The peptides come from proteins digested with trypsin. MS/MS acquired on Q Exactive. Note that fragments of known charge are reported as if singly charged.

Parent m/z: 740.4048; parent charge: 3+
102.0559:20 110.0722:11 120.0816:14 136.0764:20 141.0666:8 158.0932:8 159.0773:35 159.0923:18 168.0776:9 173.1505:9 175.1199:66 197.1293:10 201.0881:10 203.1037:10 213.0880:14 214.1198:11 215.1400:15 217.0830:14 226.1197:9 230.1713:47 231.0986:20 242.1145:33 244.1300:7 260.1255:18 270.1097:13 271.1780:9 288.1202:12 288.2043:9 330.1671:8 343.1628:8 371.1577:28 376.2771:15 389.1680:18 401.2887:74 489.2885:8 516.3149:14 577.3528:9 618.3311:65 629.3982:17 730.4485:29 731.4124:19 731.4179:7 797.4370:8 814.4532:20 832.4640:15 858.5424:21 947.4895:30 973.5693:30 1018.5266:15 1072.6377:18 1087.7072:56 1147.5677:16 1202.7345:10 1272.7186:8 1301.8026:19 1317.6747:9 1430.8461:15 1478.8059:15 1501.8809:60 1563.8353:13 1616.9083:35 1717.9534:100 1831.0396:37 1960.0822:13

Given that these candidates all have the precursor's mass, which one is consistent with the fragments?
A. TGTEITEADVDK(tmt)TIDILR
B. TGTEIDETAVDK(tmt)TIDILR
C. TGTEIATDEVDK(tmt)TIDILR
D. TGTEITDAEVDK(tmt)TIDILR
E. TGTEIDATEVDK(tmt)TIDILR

Option: D; peptide: TGTEITDAEVDK(tmt)TIDILR.

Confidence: 0.99
Annotation:
- 175.1199: y1
- 288.2043: y2
- 401.2887: y3
- 516.3149: y4
- 629.3982: y5
- 730.4485: y6
- 1087.7072: y7
- 1202.7345: y8
- 1301.8026: y9
- 1430.8461: y10
- 1501.8809: y11
- 1616.9083: y12
- 1717.9534: y13
- 1831.0396: y14
- 1960.0822: y15
- 159.0773: b2
- 260.1255: b3
- 389.1680: b4
- 158.0932: y1-17
- 271.1780: y2-17
- 141.0666: b2-18
- 242.1145: b3-18
- 371.1577: b4-18
- 197.1293: int. IT-18
- 201.0881: int. AE
- 203.1037: int. TE-28
- 213.0880: int. TE-18
- 215.1400: int. IT
- 217.0830: int. TD
- 231.0986: int. TE
- 270.1097: int. GTE-18
- 288.1202: int. GTE
- 330.1671: int. ITD
- 102.0559: imm E
- 230.1713: cleaved tag